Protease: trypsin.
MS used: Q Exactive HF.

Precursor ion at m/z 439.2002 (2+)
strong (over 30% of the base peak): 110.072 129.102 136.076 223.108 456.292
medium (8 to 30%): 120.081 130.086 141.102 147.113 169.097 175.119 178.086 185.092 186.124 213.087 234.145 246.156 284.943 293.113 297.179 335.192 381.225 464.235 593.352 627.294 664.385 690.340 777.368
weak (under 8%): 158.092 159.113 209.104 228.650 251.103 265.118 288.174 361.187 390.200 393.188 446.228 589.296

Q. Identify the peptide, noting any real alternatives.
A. SYYETSK, probability 0.99

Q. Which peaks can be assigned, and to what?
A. y1-H2O = 129.102, y1-NH3 = 130.086, imm Y = 136.076, y1 = 147.113, a2 = 223.108, y2 = 234.145, b2 = 251.103, y3 = 335.192, y4-H2O = 446.228, y4 = 464.235, y5 = 627.294

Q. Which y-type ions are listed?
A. y1, y2, y3, y4 and y5.